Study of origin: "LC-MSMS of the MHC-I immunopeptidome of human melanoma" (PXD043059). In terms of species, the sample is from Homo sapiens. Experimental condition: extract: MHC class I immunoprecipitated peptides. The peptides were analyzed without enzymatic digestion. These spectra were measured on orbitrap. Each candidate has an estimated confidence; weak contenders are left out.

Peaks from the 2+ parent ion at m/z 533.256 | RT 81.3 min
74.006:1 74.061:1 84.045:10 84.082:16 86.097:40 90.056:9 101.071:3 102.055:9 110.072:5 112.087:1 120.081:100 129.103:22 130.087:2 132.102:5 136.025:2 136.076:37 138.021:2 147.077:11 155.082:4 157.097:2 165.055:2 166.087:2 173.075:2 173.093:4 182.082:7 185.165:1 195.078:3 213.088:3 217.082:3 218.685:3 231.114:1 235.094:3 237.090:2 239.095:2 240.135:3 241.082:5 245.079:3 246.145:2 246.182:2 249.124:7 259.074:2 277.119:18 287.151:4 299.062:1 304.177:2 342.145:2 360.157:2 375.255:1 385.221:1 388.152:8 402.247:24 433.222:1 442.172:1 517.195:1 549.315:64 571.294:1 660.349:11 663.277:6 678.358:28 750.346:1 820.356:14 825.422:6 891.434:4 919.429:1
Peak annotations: 84.045 [a1], 90.056 [y1], 101.071 [immonium Q], 102.055 [immonium E], 112.087 [immonium R-NH3], 120.081 [immonium F], 129.103 [VG-CO internal], 147.077 [y2], 157.097 [VG internal], 213.088 [a2], 241.082 [b2], 246.145 [y3], 249.124 [EF-CO internal], 277.119 [EF internal], 304.177 [FR internal], 360.157 [a3], 385.221 [y4-NH3], 388.152 [b3], 402.247 [y4], 433.222 [EFR internal], 517.195 [b4], 549.315 [y5], 660.349 [y6-H2O], 678.358 [y6], 820.356 [b6], 825.422 [y7], 891.434 [a7], 919.429 [b7]
Peptide matches: {"[Gln->pyro-Glu]-QEFEFRVGA": "confident, 99%"}
Theoretical neutral mass: 1064.4927 Da
Protein match: Protocadherin beta-14 (PCDHB14, Q9Y5E9)
Protein's organism: Homo sapiens
Precursor neutral mass: 1064.497 Da
Residues the ladder does not order: Q1-E2